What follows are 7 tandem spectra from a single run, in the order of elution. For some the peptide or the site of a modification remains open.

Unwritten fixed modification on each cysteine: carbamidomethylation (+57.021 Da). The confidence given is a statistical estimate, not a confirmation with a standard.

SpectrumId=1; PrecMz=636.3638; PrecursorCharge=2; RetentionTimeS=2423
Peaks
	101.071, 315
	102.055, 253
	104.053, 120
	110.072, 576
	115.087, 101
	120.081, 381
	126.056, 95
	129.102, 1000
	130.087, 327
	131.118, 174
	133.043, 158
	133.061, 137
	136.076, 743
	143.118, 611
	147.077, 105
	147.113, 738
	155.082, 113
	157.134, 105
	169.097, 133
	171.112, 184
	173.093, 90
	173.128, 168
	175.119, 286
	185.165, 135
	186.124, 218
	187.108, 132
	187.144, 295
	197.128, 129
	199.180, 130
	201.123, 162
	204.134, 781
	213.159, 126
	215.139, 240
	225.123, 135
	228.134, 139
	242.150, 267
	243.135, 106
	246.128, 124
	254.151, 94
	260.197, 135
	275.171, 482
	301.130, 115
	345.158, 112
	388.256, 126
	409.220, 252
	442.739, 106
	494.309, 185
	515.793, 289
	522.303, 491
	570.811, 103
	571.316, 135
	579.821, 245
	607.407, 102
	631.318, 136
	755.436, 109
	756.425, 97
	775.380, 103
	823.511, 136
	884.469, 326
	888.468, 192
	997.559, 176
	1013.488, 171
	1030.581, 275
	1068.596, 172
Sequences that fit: no confident match

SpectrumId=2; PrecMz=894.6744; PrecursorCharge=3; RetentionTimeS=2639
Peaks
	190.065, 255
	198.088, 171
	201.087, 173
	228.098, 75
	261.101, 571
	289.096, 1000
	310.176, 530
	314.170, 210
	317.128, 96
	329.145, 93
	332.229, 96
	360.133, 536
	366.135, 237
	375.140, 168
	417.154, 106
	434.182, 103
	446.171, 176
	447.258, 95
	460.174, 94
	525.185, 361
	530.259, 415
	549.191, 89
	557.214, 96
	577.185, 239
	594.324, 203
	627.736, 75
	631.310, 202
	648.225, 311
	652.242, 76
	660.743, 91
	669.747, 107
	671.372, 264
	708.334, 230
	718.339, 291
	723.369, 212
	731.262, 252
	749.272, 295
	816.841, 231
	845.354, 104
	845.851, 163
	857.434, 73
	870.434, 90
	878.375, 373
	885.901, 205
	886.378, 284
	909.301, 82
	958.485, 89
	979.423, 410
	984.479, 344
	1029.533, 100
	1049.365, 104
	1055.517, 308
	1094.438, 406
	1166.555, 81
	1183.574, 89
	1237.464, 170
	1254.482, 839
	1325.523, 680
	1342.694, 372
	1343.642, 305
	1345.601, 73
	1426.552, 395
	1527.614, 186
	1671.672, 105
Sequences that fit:
1. CATGCVTCTGSTTACDTCSTGYYK | strong
Modifications: only the fixed ones
Organism: Giardia intestinalis
Matched peaks: y(2) = 310.176; y(4) = 530.259; y(5) = 631.310; y(6) = 718.339; y(7) = 878.375; y(8) = 979.423; y(9) = 1094.438; y(10) = 1254.482; y(10)^2 = 627.736; y(11) = 1325.523; y(12) = 1426.552; y(13) = 1527.614; y(15) = 1671.672; y(10)-NH3 = 1237.464
Likely co-fragmented peptide: VGCECQANFEFDGKK/2 at m/z 894.89, with b(3) = 317.128; y(3) = 332.229; b(4) = 446.171; y(4) = 447.258; y(5) = 594.324; y(6) = 723.369; y(7) = 870.434; y(8) = 984.479; y(9) = 1055.517; y(10) = 1183.574

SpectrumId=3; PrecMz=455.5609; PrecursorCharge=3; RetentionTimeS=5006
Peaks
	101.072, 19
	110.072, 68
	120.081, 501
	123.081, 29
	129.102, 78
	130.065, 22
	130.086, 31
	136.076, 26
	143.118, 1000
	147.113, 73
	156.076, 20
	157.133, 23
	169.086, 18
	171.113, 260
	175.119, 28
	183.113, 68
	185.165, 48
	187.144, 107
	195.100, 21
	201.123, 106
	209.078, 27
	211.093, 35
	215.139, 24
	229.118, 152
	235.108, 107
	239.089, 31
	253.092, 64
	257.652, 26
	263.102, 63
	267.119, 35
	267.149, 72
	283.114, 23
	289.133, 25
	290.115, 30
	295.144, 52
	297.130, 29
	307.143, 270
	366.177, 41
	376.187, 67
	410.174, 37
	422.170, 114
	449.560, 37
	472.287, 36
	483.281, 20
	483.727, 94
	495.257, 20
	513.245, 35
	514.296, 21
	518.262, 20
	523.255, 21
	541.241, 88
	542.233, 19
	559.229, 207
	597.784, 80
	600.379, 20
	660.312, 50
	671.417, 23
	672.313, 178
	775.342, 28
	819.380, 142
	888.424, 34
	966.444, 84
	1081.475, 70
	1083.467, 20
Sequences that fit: none found

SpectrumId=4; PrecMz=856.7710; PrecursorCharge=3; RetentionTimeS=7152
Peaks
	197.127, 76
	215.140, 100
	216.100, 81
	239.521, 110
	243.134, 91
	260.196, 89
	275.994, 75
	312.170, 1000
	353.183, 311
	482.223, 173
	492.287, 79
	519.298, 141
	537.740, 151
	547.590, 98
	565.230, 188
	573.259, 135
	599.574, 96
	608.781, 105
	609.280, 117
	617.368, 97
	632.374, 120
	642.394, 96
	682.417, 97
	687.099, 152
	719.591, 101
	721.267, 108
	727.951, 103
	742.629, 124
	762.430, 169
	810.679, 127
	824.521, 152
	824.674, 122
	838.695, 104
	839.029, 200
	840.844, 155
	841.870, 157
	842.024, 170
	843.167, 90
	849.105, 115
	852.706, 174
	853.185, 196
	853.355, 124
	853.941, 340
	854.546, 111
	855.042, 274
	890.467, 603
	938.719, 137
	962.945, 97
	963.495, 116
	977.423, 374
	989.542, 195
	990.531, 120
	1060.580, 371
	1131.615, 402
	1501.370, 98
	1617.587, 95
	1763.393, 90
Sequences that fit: no peptide assigned

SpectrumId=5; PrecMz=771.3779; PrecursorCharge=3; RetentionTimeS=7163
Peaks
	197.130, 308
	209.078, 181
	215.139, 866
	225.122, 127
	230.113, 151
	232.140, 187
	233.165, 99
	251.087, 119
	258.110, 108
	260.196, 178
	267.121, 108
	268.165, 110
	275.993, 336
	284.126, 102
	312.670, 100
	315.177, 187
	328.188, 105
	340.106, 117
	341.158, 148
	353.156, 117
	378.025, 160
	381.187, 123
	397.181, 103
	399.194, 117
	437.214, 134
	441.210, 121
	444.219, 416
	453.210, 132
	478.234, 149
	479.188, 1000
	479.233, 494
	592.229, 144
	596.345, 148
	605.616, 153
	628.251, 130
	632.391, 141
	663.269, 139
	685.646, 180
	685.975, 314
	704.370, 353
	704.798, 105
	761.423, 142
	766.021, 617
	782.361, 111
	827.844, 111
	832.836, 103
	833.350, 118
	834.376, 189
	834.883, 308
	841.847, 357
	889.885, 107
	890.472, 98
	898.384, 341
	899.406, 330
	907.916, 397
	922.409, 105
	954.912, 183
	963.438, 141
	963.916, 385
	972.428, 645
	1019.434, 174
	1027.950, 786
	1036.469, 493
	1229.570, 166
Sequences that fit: no reliable match

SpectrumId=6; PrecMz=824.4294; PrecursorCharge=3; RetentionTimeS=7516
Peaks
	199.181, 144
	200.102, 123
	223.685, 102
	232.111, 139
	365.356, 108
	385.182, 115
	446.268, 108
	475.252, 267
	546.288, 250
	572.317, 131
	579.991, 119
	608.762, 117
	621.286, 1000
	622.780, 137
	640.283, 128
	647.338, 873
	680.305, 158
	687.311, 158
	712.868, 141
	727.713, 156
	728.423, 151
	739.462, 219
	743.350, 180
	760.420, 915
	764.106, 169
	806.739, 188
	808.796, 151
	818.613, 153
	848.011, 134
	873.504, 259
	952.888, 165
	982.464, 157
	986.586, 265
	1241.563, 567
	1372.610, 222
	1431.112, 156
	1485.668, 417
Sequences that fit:
1. CVLITGHDMVDMLLLLTAAQEK | strong
Modifications: only the fixed ones
Organism: Giardia intestinalis
Matched peaks: y(4) = 475.252; y(5) = 546.288; y(6) = 647.338; y(7) = 760.420; y(8) = 873.504; y(9) = 986.586; b(11) = 1241.563; b(11)^2 = 621.286; b(12) = 1372.610; b(13)^2 = 743.350; a(2) = 232.111; AQ internal = 200.102

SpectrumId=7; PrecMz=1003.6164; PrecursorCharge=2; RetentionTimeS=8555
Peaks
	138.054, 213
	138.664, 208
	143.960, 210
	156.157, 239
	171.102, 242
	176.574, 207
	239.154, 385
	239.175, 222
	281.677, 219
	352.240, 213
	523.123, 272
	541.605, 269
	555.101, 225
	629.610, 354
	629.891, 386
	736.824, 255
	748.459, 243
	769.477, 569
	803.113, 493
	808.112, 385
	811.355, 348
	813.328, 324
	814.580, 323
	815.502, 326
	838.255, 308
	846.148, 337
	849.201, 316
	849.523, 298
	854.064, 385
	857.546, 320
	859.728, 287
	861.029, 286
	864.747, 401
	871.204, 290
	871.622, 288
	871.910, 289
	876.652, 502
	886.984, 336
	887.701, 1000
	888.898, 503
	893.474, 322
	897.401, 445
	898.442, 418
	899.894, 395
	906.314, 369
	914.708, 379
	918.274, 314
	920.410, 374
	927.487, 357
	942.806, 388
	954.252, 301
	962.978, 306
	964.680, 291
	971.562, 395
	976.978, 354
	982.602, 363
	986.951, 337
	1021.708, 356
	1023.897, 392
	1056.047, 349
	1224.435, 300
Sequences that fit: no confident match

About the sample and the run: The sample was prepared from Giardia lamblia ATCC 50803. Experimental condition: material: trophozoite cells; medium: TYI-S-33; strain: WB-C6; genotype: parental, metronidazole sensitive. Enzyme: trypsin. The measurements used Q Exactive Plus as the mass spectrometer and HCD for fragmentation.